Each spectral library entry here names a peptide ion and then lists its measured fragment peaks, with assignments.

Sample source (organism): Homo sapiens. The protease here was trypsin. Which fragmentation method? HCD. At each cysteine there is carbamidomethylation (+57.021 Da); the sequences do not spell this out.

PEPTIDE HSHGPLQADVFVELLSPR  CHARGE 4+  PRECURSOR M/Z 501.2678
[472.223,100] = b9^2+,[521.758,48] = b10^2+,[472.291,42] = y4
[359.205,38] = y3,[714.416,35] = y6,[585.373,34] = y5
[175.120,27] = y1,[272.172,26] = y2,[595.293,25] = b11^2+
[519.710,20],[379.192,18] = b7^2+,[255.146,17] = y2-17
[943.437,16] = b9,[201.124,13] = int LS,[1042.506,12] = b10
[507.764,12],[147.113,10],[483.685,10]
[197.129,10],[414.710,9] = b8^2+,[215.140,9] = int EL-28
[696.408,8] = y6-18,[231.062,8],[813.485,8] = y7
[288.204,7],[173.129,7] = int LS-28,[644.826,7] = b12^2+
[331.171,7],[344.134,7],[463.712,7] = b9-17^2+
[229.119,7] = int VE,[244.166,7],[199.181,7]
[484.315,7],[169.134,6],[219.150,6]
[709.343,6] = b13^2+,[243.135,6] = int EL,[532.741,6]
[204.135,6]
P(correct): 0.99

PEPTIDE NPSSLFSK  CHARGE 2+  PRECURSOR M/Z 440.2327
[86.097,100] = Imm-L/I,[70.066,82] = Imm-P,[72.082,71]
[234.146,51] = y2,[381.214,42] = y3,[129.103,39] = y1-18
[147.113,33] = y1,[423.206,33],[173.129,31] = int SL-28
[383.212,31] = y7^2+,[84.082,26] = Imm-K-17,[120.081,25] = Imm-F
[489.280,22],[102.056,21],[175.120,21]
[130.087,20] = y1-17,[84.045,20],[87.056,17] = a1
[668.363,17] = y6,[560.315,17],[201.088,14]
[240.098,12],[101.072,12],[393.196,11]
[201.123,11] = int SL,[216.135,10] = y2-18,[212.103,10] = b2
[494.302,10] = y4,[272.130,9],[581.332,9] = y5
[195.077,9] = b2-17,[184.108,9] = a2,[311.136,8]
[110.072,8],[159.092,8],[405.180,8]
[157.097,8] = int PS-28,[265.082,7],[402.248,6]
[185.093,6] = int PS
P(correct): 0.99

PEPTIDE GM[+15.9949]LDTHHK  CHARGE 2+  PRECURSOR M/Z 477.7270
[124.040,100],[188.038,71],[205.065,61] = b2
[84.082,47] = Imm-K-17,[147.113,45] = y1,[129.103,39] = y1-18
[445.728,39] = precursor-64^2+,[86.097,38] = Imm-L/I,[750.390,36] = y6
[110.072,36] = Imm-H,[284.173,36] = y2,[141.066,31] = b2-64
[637.307,29] = y5,[522.280,25] = y4,[266.162,22] = y2-18
[130.087,21] = y1-17,[113.072,20],[375.698,14] = y6^2+
[486.268,13],[70.066,12],[175.119,11]
[74.061,11] = Imm-T,[101.072,11],[495.852,11]
[417.217,10],[386.216,10],[84.045,10]
[112.088,10],[102.056,10],[156.077,10]
[421.232,9] = y3,[112.051,9],[607.284,8] = b6-64
[436.721,8],[449.225,8],[203.103,7]
[254.151,7] = b3-64,[460.213,7],[604.282,7]
[619.297,7] = y5-18
P(correct): 0.99

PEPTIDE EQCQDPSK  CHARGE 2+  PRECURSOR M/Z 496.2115
[175.120,100],[321.157,62],[478.243,59]
[479.226,52],[136.076,35],[331.199,34] = y3
[477.831,28],[452.227,27],[304.130,24]
[84.082,22] = Imm-K-17,[461.214,21],[129.103,20] = y1-18
[240.098,19] = b2-18,[70.066,17] = Imm-P,[112.087,16]
[158.093,15],[129.066,15],[147.114,15] = y1
[84.045,13] = Imm-E-18,[124.057,13],[417.187,12]
[133.043,11] = Imm-C(cam),[734.314,11] = y6,[130.087,10] = y1-17
[455.245,10],[206.093,10],[124.069,9]
[472.843,9],[247.109,9],[234.145,8] = y2
[382.855,8],[338.184,8],[278.150,8]
[400.127,8] = b3-18,[459.818,7],[478.827,7]
[102.056,7] = a1,[110.072,7],[422.204,7]
[432.214,6]
P(correct): 0.99

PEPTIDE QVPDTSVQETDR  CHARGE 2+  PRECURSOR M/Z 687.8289
[1147.525,100] = y10,[200.140,87] = a2,[183.113,47]
[574.266,36] = y10^2+,[182.129,36],[935.444,31] = y8
[228.135,24] = b2,[210.124,20] = b2-18,[213.088,20] = int PD
[175.120,19] = y1,[648.299,17] = y5,[565.260,17] = y10-18^2+
[834.397,17] = y7,[573.337,16],[129.103,14]
[1050.473,13] = y9,[314.135,12] = int PDT,[147.113,12]
[747.365,12] = y6,[185.092,9] = int PD-28,[155.119,9]
[520.238,9] = y4,[215.141,7],[678.829,7] = precursor-18^2+
[211.108,6] = b2-17,[391.192,6] = y3,[462.257,6]
[152.057,6],[110.072,6],[129.066,6]
[443.252,5],[246.181,5],[130.087,5]
[258.146,5],[276.157,4],[383.158,4]
[101.071,4] = a1,[136.063,4],[605.281,4]
[159.113,4]
P(correct): 0.99